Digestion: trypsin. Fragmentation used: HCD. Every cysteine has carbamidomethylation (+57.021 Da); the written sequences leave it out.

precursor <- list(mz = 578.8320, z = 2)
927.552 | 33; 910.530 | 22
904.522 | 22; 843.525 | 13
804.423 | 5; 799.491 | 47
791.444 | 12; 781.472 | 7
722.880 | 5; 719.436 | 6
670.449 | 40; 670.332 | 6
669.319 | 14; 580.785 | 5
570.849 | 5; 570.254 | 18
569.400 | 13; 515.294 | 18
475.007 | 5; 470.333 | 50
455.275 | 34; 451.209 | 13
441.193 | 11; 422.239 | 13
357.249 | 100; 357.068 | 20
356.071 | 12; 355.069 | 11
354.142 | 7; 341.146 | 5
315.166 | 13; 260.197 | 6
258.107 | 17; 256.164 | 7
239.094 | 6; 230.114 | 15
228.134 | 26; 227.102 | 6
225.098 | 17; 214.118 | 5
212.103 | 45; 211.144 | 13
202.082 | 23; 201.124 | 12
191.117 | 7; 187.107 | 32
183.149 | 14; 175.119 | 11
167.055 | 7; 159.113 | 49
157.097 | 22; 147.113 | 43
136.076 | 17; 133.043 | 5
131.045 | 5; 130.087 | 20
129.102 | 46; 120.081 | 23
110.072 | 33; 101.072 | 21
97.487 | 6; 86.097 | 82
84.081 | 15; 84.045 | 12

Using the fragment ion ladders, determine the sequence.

Precursor (2+) at m/z 578.8320: neutral mass 1155.649 Da.

Series: y; read from: C-terminus; start: water plus a proton (19.018):
y1 147.113: +128.095 = K
y2 260.197: +113.084 = L/I
y3 357.249: +97.052 = P
y4 470.333: +113.084 = L/I
y5 569.400: +99.067 = V
y6 670.449: +101.049 = T
y7 799.491: +129.042 = E
y8 927.552: +128.061 = Q
Difference between MH+ and the last y ion: 229.10 = a mass that would fit Q + T

b series, N-terminal residue first, counted from a proton (1.007):
b1 131.045: +130.038 = S with the terminal +43.01
b2 230.114: +99.069 = V

[+43.0058]-SVQETVLPIK matches; calculated mass 1155.650 Da. Note that the steps do not separate L from I.

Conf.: very strong, 99%
Assignments: 147.113: y1 +K, 260.197: y2 +I, 357.249: y3 +P, 470.333: y4 +L, 569.400: y5 +V, 670.449: y6 +T, 799.491: y7 +E, 927.552: y8 +Q, 131.045: b1 +[+43.0058]-S, 230.114: b2 +V, 129.102: y1-H2O, 130.087: y1-NH3, 910.530: y8-NH3, 455.275: y8-H2O++, 212.103: b2-H2O, 341.146: b3-NH3, 570.254: b5-H2O, 669.319: b6-H2O, 183.149: internal-LP-CO, 201.124: internal-TV, 211.144: internal-LP, 228.134: internal-VQ, 258.107: internal-QE, 84.045: immonium E-H2O, 84.081: immonium K-NH3, 86.097: immonium L/I, 101.072: immonium Q